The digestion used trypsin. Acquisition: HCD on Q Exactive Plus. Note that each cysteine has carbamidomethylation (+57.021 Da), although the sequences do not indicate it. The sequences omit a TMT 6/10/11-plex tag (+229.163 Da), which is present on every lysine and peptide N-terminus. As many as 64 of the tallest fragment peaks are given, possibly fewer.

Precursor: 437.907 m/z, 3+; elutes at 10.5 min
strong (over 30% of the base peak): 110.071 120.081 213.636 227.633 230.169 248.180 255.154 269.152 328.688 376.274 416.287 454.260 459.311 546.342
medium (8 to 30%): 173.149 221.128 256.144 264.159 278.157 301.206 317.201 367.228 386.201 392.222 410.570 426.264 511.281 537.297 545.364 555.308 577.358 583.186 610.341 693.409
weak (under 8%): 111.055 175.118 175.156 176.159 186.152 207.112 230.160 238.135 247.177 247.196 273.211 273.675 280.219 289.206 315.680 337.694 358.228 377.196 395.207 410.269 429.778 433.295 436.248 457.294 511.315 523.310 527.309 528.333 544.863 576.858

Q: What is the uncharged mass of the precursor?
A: Neutral mass: 1310.699 Da; formula: (m/z − 1.00728) × 3.

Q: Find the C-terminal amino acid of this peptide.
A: Lysine, symbol K.

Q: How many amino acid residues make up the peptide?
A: Residue count: 7.

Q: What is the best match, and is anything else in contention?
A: SHTFSM[Oxidation]K
ID confidence: 99%

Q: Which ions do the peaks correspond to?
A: {"230.169": "whole tag", "120.081": "immonium F", "546.342": "y3-CH4SO", "454.260": "b2", "269.152": "b3-H2O++", "376.274": "y1", "110.071": "immonium H", "227.633": "b2++", "459.311": "y2-CH4SO", "278.157": "b3++", "317.201": "b1", "426.264": "a2", "537.297": "b3-H2O", "610.341": "y3", "386.201": "b5-H2O++", "555.308": "b3", "693.409": "y4-CH4SO", "436.248": "b2-H2O", "523.310": "y2", "289.206": "a1", "527.309": "a3", "395.207": "b5++"}

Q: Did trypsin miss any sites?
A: Missed cleavages: none.